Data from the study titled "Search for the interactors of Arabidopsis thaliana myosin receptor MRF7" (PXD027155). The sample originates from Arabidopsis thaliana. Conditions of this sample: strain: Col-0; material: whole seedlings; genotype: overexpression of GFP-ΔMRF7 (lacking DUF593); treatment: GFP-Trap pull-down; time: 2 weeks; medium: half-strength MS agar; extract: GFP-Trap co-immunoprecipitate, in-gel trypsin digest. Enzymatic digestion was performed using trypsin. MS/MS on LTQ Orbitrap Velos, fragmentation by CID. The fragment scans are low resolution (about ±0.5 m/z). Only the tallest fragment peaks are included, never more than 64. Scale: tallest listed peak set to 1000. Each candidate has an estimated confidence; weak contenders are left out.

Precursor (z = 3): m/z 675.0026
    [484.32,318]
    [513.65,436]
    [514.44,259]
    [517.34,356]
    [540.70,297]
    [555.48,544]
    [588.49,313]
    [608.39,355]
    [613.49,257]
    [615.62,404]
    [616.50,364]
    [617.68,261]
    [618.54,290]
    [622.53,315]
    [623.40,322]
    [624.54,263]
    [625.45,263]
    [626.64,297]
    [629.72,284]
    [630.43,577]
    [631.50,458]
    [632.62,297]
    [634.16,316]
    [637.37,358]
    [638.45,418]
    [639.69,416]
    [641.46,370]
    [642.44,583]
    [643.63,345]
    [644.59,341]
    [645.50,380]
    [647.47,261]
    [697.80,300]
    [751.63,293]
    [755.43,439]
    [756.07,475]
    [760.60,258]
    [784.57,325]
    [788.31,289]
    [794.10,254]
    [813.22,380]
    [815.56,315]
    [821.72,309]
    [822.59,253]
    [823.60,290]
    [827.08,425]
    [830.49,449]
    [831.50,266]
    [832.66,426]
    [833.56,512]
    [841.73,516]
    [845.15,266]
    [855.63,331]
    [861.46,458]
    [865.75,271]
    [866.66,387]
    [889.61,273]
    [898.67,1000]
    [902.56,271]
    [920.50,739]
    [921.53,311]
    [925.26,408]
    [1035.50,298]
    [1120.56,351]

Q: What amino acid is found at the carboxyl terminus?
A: R, arginine.

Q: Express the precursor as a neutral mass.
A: Using (m/z − 1.00728) × 3, the mass is 2021.986 Da.

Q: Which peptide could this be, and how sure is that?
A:
1) QVNGDDAQDLHSLLSSPAR, almost certain, 99%

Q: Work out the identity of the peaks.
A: y_9^2 = 484.32 | y_5 = 517.34 | y_10^2 = 540.70 | y_6 = 630.43 | y_13^2 or b_13^2 = 697.80 | y_14^2 = 755.43 | y_15^2 = 813.22 | y_8 = 830.49 | y_8 M+1 = 831.50 | y_16^2 = 841.73 | b_17^2 or y_17-H2O^2 = 889.61 | y_17^2 = 898.67 | b_18^2 = 925.26

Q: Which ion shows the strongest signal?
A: The peak at m/z 898.67 is y_17^2: the last 17 residues (NGDDAQDLHSLLSSPAR), charge 2+.

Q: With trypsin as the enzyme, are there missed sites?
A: No, none.

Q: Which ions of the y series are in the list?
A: y5, y6, y8, y9, y10, y14, y15, y16 and y17.